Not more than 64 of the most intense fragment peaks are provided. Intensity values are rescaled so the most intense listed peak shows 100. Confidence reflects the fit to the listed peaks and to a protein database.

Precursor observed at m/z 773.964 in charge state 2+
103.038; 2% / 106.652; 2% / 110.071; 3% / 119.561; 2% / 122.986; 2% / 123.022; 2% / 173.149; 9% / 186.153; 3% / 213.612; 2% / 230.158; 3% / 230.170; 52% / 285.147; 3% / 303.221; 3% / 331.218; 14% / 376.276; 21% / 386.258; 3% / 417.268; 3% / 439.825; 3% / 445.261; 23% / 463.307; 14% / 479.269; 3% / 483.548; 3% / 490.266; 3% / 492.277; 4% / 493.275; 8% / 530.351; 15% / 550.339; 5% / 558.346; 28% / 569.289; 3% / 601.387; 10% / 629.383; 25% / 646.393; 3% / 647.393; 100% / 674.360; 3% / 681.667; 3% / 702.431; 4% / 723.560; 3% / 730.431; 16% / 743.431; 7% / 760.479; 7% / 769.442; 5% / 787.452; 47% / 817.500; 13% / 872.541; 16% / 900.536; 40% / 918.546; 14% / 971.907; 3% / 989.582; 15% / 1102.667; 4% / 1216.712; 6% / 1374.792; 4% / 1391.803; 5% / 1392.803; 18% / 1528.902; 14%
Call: [+229.1629]-TNLATGIPSSK[+229.1629]
Reliability: almost certain
Elemental formula: C62[13C]8H121N15[15N]2O21
Theoretical neutral mass: 1545.9132 Da
Share of listed intensity explained: 80%
Backbone bonds with an ion: 10 of 10
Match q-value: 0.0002
Source protein: Transmembrane protein 230 (TMEM230, A0A8C0P2P1)
Taxon: Canis lupus
Order not fixed by the main ion series: none
Identified fragments: 376.276 [y1 +K[+229.1629]], 463.307 [y2 +S], 550.339 [y3 +S], 647.393 [y4 +P], 760.479 [y5 +I], 817.500 [y6 +G], 918.546 [y7 +T], 989.582 [y8 +A], 1102.667 [y9 +L], 1216.712 [y10 +N], 331.218 [b1 +[+229.1629]-T], 445.261 [b2 +N], 558.346 [b3 +L], 629.383 [b4 +A], 730.431 [b5 +T], 787.452 [b6 +G], 900.536 [b7 +I], 769.442 [b6-H2O], 303.221 [a1], 417.268 [a2], 530.351 [a3], 601.387 [a4], 702.431 [a5], 872.541 [a7], 230.170 [cleaved tag]

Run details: Sample species: Canis lupus familiaris. The sample: strain: MDCK-II. Proteins were cut into peptides with trypsin. Instrument for these spectra: Orbitrap Fusion Lumos.